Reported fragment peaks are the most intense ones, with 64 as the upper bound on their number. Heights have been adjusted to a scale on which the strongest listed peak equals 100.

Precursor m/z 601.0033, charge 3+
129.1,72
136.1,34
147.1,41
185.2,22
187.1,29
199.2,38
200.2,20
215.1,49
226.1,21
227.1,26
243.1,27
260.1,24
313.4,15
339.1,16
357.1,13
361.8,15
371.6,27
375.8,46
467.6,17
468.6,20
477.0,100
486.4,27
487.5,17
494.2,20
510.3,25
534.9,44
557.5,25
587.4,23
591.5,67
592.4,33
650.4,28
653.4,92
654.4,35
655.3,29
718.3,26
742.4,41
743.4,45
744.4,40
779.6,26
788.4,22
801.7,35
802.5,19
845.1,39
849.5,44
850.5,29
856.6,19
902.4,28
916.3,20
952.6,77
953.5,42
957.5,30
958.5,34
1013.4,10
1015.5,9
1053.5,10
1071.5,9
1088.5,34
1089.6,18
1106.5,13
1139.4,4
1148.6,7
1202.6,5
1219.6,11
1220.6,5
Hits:
- GAAPKDIPVPLSHSINGK, probability 0.99
Modified residues: none
Elemental formula: C80H133N23O24
Theoretical neutral mass: 1799.9894 Da
Precursor mass error: -0.7 ppm
Bond coverage: 7 of 17
Organism: Mus musculus
Neutral mass: 1799.988 Da
Fragment assignments:
129.1,72 = b2+
136.1,34 = ?
147.1,41 = y1+
185.2,22 = ?
187.1,29 = y2-NH3+
199.2,38 = ?
200.2,20 = ?
215.1,49 = ?
226.1,21 = ?
227.1,26 = ?
243.1,27 = ?
260.1,24 = ?
313.4,15 = ?
339.1,16 = ?
357.1,13 = ?
361.8,15 = ?
371.6,27 = ?
375.8,46 = b8++
467.6,17 = ?
468.6,20 = ?
477.0,100 = y9++
486.4,27 = ?
487.5,17 = ?
494.2,20 = ?
510.3,25 = ?
534.9,44 = y15+++
557.5,25 = ?
587.4,23 = ?
591.5,67 = ?
592.4,33 = ?
650.4,28 = ?
653.4,92 = b7+
654.4,35 = b7+ iso1
655.3,29 = ?
718.3,26 = ?
742.4,41 = y7+
743.4,45 = ?
744.4,40 = ?
779.6,26 = ?
788.4,22 = ?
801.7,35 = y15++
802.5,19 = ?
845.1,39 = ?
849.5,44 = b9+
850.5,29 = b9+ iso1
856.6,19 = ?
902.4,28 = ?
916.3,20 = ?
952.6,77 = y9+
953.5,42 = y9+ iso1
957.5,30 = ?
958.5,34 = ?
1013.4,10 = ?
1015.5,9 = ?
1053.5,10 = ?
1071.5,9 = ?
1088.5,34 = ?
1089.6,18 = ?
1106.5,13 = ?
1139.4,4 = ?
1148.6,7 = y11+
1202.6,5 = ?
1219.6,11 = ?
1220.6,5 = ?

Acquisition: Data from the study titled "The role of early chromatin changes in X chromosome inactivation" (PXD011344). Source organism: Mus musculus. The sample: strain: TX1072 female embryonic stem cell line or derived clone; material: embryonic stem cell nuclear extract; extract: anti-FLAG immunoprecipitation, on-bead digest. Proteolysis: trypsin. For these measurements the instrument was Orbitrap Fusion and fragmentation was done by HCD. Fragments were measured at unit resolution, so match them within 0.5 m/z.